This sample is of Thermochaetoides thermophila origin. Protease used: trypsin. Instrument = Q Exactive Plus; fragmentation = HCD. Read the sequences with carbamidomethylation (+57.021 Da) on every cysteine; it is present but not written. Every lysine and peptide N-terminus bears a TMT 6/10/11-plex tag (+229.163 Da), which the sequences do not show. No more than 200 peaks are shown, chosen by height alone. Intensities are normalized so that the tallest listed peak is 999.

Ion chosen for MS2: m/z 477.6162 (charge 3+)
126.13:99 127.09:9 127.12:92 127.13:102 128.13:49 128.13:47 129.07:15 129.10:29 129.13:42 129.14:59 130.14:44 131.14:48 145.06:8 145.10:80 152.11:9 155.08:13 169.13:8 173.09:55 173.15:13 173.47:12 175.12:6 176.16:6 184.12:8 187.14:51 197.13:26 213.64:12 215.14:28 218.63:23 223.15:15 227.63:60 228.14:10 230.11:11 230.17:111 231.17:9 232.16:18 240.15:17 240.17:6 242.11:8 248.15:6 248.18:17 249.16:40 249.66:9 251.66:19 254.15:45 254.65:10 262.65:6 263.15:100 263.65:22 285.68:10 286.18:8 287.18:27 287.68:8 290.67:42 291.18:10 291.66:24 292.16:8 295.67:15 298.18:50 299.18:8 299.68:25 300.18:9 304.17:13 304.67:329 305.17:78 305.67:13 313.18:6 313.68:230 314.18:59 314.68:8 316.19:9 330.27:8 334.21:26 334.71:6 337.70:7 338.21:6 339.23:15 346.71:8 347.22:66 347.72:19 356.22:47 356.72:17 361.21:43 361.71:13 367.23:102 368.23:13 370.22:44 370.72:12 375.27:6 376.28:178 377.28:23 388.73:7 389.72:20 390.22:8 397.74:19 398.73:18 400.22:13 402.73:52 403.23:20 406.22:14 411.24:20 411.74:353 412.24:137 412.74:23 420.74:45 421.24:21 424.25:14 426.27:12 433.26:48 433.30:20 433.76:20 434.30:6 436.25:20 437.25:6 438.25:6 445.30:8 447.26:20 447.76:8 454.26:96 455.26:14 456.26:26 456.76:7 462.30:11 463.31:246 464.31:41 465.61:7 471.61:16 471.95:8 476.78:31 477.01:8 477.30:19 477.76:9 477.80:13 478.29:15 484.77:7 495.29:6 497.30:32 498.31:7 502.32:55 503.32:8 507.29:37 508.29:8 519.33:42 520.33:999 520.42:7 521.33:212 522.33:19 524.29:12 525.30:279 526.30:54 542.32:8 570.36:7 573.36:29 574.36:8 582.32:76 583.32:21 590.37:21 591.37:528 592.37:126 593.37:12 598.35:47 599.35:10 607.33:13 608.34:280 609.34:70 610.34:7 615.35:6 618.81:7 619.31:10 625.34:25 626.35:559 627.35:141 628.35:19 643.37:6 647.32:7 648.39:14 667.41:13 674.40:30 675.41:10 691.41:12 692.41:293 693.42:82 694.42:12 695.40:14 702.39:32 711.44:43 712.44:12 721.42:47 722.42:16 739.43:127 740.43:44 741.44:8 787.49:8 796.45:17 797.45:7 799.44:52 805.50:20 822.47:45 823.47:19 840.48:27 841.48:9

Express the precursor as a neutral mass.
From (m/z − 1.00728) × 3 we get 1429.827 Da.

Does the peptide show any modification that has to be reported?
No, none to report.

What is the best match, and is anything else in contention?
HSATLTAGSK
Reliability: 99%

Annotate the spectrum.
* 126.13 = reporter
* 127.12 = reporter
* 127.13 = reporter
* 128.13 = reporter
* 128.13 = reporter
* 129.07 = AG internal
* 129.13 = reporter
* 129.14 = reporter
* 130.14 = reporter
* 131.14 = reporter
* 145.06 = GS internal
* 145.10 = AT-CO internal
* 155.08 = AT-H2O internal
* 173.09 = AT internal
* 184.12 = b(1)²⁺
* 187.14 = TL-CO internal
* 197.13 = TL-H2O internal
* 215.14 = TL internal
* 218.63 = b(2)-H2O²⁺
* 223.15 = y(2)-H2O²⁺
* 227.63 = b(2)²⁺
* 228.14 = b(2)²⁺+i
* 230.11 = TAG internal
* 230.17 = whole tag
* 231.17 = whole tag+i
* 232.16 = y(2)²⁺
* 251.66 = y(3)-H2O²⁺
* 254.15 = b(3)-H2O²⁺
* 254.65 = b(3)-H2O²⁺+i
* 263.15 = b(3)²⁺
* 263.65 = b(3)²⁺+i
* 286.18 = ATL internal
* 287.18 = y(4)-H2O²⁺
* 287.68 = y(4)-H2O²⁺+i
* 298.18 = TLT-H2O internal
* 299.18 = TLT-H2O internal+i
* 304.67 = b(4)-H2O²⁺
* 305.17 = b(4)-H2O²⁺+i
* 305.67 = b(4)-H2O²⁺+2i
* 313.68 = b(4)²⁺
* 314.18 = b(4)²⁺+i
* 314.68 = b(4)²⁺+2i
* 316.19 = TLT internal
* 337.70 = y(5)-H2O²⁺
* 339.23 = a(1)
* 346.71 = y(5)²⁺
* 361.21 = b(5)-H2O²⁺
* 361.71 = b(5)-H2O²⁺+i
* 367.23 = b(1)
* 368.23 = b(1)+i
* 370.22 = b(5)²⁺
* 370.72 = b(5)²⁺+i
* 376.28 = y(1)
* 377.28 = y(1)+i
* 411.74 = b(6)-H2O²⁺
* 412.24 = b(6)-H2O²⁺+i
* 412.74 = b(6)-H2O²⁺+2i
* 420.74 = b(6)²⁺
* 421.24 = b(6)²⁺+i
* 426.27 = a(2)
* 436.25 = b(2)-H2O
* 437.25 = b(2)-H2O+i
* 445.30 = y(2)-H2O
* 447.26 = b(7)-H2O²⁺
* 447.76 = b(7)-H2O²⁺+i
* 454.26 = b(2)
* 455.26 = b(2)+i
* 456.26 = b(7)²⁺
* 456.76 = b(7)²⁺+i
* 463.31 = y(2)
* 464.31 = y(2)+i
* 471.61 = precursor-H2O³⁺
* 471.95 = precursor-H2O³⁺+i
* 484.77 = b(8)²⁺
* 497.30 = a(3)
* 498.31 = a(3)+i
* 502.32 = y(3)-H2O
* 503.32 = y(3)-H2O+i
* 507.29 = b(3)-H2O
* 508.29 = b(3)-H2O+i
* 520.33 = y(3)
* 521.33 = y(3)+i
* 522.33 = y(3)+2i
* 524.29 = y(9)-NH3²⁺
* 525.30 = b(3)
* 526.30 = b(3)+i
* 573.36 = y(4)-H2O
* 574.36 = y(4)-H2O+i
* 591.37 = y(4)
* 592.37 = y(4)+i
* 593.37 = y(4)+2i
* 598.35 = a(4)
* 599.35 = a(4)+i
* 608.34 = b(4)-H2O
* 609.34 = b(4)-H2O+i
* 610.34 = b(4)-H2O+2i
* 626.35 = b(4)
* 627.35 = b(4)+i
* 628.35 = b(4)+2i
* 674.40 = y(5)-H2O
* 675.41 = y(5)-H2O+i
* 692.41 = y(5)
* 693.42 = y(5)+i
* 694.42 = y(5)+2i
* 711.44 = a(5)
* 712.44 = a(5)+i
* 721.42 = b(5)-H2O
* 722.42 = b(5)-H2O+i
* 739.43 = b(5)
* 740.43 = b(5)+i
* 741.44 = b(5)+2i
* 787.49 = y(6)-H2O
* 805.50 = y(6)
* 822.47 = b(6)-H2O
* 823.47 = b(6)-H2O+i
* 840.48 = b(6)
* 841.48 = b(6)+i

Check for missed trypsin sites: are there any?
Count: 0.

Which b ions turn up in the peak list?
b1, b2, b3, b4, b5, b6, b7 and b8.

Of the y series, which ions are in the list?
y1, y2, y3, y4, y5 and y6.

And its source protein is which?
Tryptophan synthase (CTHT_0000630, G0RYU7, Chaetomium thermophilum), residues 568 to 577.